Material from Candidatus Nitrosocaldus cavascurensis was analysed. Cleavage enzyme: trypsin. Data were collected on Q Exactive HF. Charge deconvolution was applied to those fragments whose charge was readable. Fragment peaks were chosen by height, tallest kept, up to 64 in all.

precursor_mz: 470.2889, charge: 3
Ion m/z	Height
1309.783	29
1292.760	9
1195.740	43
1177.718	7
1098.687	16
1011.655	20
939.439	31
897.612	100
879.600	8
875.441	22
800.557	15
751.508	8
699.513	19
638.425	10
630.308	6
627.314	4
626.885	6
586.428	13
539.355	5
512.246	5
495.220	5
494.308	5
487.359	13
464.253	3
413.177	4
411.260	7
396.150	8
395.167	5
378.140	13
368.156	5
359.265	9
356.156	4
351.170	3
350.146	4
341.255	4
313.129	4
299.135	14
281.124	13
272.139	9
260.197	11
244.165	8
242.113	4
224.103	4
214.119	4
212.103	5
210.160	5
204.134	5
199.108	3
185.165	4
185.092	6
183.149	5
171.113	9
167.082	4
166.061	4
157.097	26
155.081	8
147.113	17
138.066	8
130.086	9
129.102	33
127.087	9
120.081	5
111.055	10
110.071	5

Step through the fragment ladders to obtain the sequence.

Given a precursor m/z of 470.2889 and a charge of 3+, the neutral mass equals 1407.845 Da.

y series, C-terminal residue first, counted from water plus a proton (19.018):
y1 147.113: +128.095 = K
y2 260.197: +113.084 = L/I
y3 359.265: +99.068 = V
y4 487.359: +128.094 = K
y5 586.428: +99.069 = V
y6 699.513: +113.085 = L/I
y7 800.557: +101.044 = T
y8 897.612: +97.055 = P
y9 1011.655: +114.043 = N
y10 1098.687: +87.032 = S
y11 1195.740: +97.053 = P
y(n) 1309.783: +114.043 = a mass that would fit N, or G + G
Subtract the last y ion from the whole peptide (MH+): 99.07 = V

b series from the N-terminal end, starting value H+ (1.007):
b(n) 157.097: +156.090 = a gap consistent with R, or G + V
b(n) 214.119: +57.022 = G
b(n) 512.246: +298.127 = a stretch that the mass alone does not identify

Joining the ladders at b 157.097 and y 1309.783: 57.02 = G

The matched sequence, VGGPSNPTLVKVLK, has a theoretical mass of 1407.845 Da. Telling L from I takes more than these masses.

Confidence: high, 99%
Annotated peaks: 897.612 = y8 | 1195.740 = y11 | 129.102 = a2 | 1309.783 = y13 | 157.097 = b2 | 1011.655 = y9 | 699.513 = y6 | 147.113 = y1 | 1098.687 = y10 | 800.557 = y7 | 299.135 = internal PSN | 281.124 = internal PSN-H2O | 586.428 = y5 | 487.359 = y4 | 260.197 = y2 | 638.425 = internal PTLVKV | 130.086 = y1-NH3 | 127.087 = internal GP-CO | 359.265 = y3 | 1292.760 = y13-NH3 | 171.113 = internal PT-CO | 879.600 = y8-H2O | 155.081 = internal GP | 411.260 = internal PTLV | 626.885 = y12²⁺ | 185.092 = internal PS | 512.246 = b6 | 539.355 = internal PTLVK | 212.103 = internal NP | 495.220 = b6-NH3 | 356.156 = internal GPSN | 167.082 = internal PS-H2O | 214.119 = b3 | 242.113 = internal GPS | 224.103 = internal GPS-H2O | 341.255 = y3-H2O | 199.108 = internal PT